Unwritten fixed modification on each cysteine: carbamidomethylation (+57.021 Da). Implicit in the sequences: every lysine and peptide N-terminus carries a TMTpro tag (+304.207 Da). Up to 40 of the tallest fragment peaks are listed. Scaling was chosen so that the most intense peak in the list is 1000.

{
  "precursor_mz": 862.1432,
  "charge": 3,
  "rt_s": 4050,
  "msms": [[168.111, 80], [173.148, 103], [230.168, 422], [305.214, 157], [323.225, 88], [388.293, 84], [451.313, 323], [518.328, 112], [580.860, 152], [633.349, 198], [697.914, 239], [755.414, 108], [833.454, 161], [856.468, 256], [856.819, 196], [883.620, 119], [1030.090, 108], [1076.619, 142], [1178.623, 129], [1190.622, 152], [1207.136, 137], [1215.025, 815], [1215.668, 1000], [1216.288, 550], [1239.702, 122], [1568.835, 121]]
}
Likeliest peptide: NVDSILEDYANYKK (very high)
PTMs: only the fixed ones | Molecular formula: C98[13C]21H189N21[15N]6O35 | Theoretical neutral mass: 2583.4366 Da | Error: -11.1 ppm | Share of listed intensity explained: 33% | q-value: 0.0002 | Order not shown by the fragments: N1-V2, S4-I5, L6-E7, Y9-A10, N11-Y12
Fragment matches: y1 (451.313) | y2 (883.620) | y4++ (580.860) | y6++ (697.914) | y7++ (755.414) | b2 (518.328) | b3 (633.349) | b5 (833.454) | b8 (1190.622) | parent-NH3+++ (856.468) | tag ion (305.214)

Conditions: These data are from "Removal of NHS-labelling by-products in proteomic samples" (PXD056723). Species listed for the study: Homo sapiens and Bos taurus. The sample: strain: Expi293; material: cell line tryptic peptides; treatment: Tris quench. The digest was prepared with trypsin. Spectra were recorded on Orbitrap Ascend using HCD fragmentation.